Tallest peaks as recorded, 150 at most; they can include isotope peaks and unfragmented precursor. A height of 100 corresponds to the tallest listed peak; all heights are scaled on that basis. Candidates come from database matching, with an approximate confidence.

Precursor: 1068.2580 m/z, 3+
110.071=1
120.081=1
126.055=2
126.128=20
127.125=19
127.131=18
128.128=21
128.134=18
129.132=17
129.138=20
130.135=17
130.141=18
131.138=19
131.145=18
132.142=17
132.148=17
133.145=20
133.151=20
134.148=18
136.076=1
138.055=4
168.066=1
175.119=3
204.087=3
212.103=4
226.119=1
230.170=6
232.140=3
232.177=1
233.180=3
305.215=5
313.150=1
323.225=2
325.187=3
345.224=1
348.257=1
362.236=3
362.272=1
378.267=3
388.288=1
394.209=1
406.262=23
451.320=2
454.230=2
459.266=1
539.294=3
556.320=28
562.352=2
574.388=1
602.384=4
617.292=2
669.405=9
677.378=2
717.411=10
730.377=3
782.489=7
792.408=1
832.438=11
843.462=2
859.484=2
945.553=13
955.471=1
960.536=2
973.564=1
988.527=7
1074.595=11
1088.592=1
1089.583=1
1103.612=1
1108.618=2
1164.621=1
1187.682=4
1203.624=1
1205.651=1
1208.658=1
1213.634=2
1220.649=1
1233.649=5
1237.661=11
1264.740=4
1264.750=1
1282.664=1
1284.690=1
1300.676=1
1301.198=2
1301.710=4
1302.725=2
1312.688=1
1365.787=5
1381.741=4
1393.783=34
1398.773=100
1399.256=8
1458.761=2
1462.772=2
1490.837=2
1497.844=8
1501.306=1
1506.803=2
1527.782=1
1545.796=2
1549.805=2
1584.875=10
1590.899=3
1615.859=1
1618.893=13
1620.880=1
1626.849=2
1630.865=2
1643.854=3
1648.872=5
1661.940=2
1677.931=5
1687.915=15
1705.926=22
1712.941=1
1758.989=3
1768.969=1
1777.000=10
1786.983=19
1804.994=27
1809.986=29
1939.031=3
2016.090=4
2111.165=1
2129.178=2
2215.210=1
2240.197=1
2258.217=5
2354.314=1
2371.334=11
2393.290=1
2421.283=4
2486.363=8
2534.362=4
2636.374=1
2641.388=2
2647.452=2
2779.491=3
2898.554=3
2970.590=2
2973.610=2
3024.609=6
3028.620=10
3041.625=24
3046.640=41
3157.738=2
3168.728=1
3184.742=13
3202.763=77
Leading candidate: (tmtpro)-TPVDDK(tmtpro)EPQSVPNIEYLLPNIGR
ID confidence: confident
Formula: C131[13C]14H234N32[15N]4O44
Calculated mass: 3201.7531 Da
Error: -0.3 ppm
Bonds covered: 21 of 22
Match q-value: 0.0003
Source protein: Rho GTPase activating protein 23 (Arhgap23, F1M2D4)
Taxon: Rattus norvegicus
Precursor neutral mass: 3201.752 Da
Matched peaks:
ion	m/z
reporter ion	126.128
reporter ion	127.125
reporter ion	127.131
reporter ion	128.128
reporter ion	128.134
reporter ion	129.132
reporter ion	129.138
reporter ion	130.135
reporter ion	130.141
reporter ion	131.138
reporter ion	131.145
reporter ion	132.142
reporter ion	132.148
reporter ion	133.145
reporter ion	133.151
reporter ion	134.148
Imm-Y	136.076
y1	175.119
internal PN	212.103
internal PQ	226.119
y2	232.140
cleaved tag	305.215
internal PQS	313.150
internal PNI	325.187
y3	345.224
a1	378.267
b1	406.262
internal PNIE	454.230
y4	459.266
y5-17	539.294
y5	556.320
internal K(tmtpro)E	562.352
a3	574.388
b3	602.384
internal PNIEY	617.292
y6	669.405
internal DK(tmtpro)E	677.378
b4	717.411
internal PNIEYL	730.377
y7	782.489
internal DDK(tmtpro)E	792.408
b5	832.438
internal PVDDK(tmtpro)	859.484
y8	945.553
internal PVDDK(tmtpro)E	988.527
y9	1074.595
y10	1187.682
b6	1264.740
y11-17	1284.690
y20^2	1301.198
y11	1301.710
a7	1365.787
y12-17	1381.741
b7	1393.783
y12	1398.773
y22^2	1399.256
b8	1490.837
y13	1497.844
y14	1584.875
a9	1590.899
b9	1618.893
a10	1677.931
b10-18	1687.915
b10	1705.926
y15	1712.941
a11	1777.000
b11-18	1786.983
b11	1804.994
y16	1809.986
y17	1939.031
b13	2016.090
b14-18	2111.165
b14	2129.178
b15-18	2240.197
b15	2258.217
y18-17	2354.314
y18	2371.334
a16	2393.290
b16	2421.283
y19	2486.363
b17	2534.362
b18	2647.452
y22-18	2779.491
parent	3202.763

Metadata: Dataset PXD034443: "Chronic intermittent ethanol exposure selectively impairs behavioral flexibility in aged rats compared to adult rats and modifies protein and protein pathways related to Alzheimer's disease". The sample material stems from Rattus norvegicus. Hippocampus homogenized in 8 M urea/HEPES by sonication, reduced with TCEP, alkylated with iodoacetamide, trypsin digested; TMTpro labelled, fractionated, phosphopeptides enriched for phospho runs; analysed on Q Exactive HF. The sample: material: hippocampus; time: young adult (8 weeks old at start); tmt mix: ethanol gavage and water gavage rats; fraction: 4. Digestion: trypsin. Note that the instrument was Q Exactive HF.